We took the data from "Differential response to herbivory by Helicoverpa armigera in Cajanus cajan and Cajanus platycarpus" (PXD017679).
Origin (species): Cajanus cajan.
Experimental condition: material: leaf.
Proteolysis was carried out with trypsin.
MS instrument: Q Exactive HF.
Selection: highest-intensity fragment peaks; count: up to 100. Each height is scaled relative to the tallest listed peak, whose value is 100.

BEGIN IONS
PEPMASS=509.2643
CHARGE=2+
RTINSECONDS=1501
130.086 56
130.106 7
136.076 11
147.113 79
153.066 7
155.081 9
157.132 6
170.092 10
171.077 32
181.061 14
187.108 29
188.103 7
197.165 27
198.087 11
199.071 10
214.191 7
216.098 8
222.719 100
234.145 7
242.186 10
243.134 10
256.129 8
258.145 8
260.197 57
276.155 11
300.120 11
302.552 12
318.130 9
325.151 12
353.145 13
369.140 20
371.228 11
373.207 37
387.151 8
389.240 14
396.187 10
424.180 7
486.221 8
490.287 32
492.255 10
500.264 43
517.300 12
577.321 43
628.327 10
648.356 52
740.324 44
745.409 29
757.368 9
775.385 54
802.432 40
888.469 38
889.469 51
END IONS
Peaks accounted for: 147.113 y1+ +K | 260.197 y2+ +I | 389.240 y3+ +E | 490.287 y4+ +T | 577.321 y5+ +S | 648.356 y6+ +A | 745.409 y7+ +P | 373.207 y7++ | 802.432 y8+ +G | 889.469 y9+ +S | 216.098 b2+ +QS | 130.086 y1-NH3+ | 242.186 y2-H2O+ | 371.228 y3-H2O+ | 198.087 b2-H2O+ | 199.071 b2-NH3+ | 353.145 b4-NH3+ | 424.180 b5-NH3+ | 740.324 b8-H2O+ | 188.103 a2+ | 500.264 prec-H2O++ | 155.081 int. GP | 243.134 int. EI | 256.129 int. PAS | 300.120 int. STE-H2O | 318.130 int. STE | 486.221 int. PASTE
Leading candidate: QSGPASTEIK
Match probability: 99%
Mods: none; Mass error: +0.2 ppm; Matched intensity: 60%; Bonds covered: 9 of 9; Source protein: Protein disulfide-isomerase (KK1_003181, A0A151SQ13); Neutral mass: 1016.514 Da; Order not fixed by the main ion series: none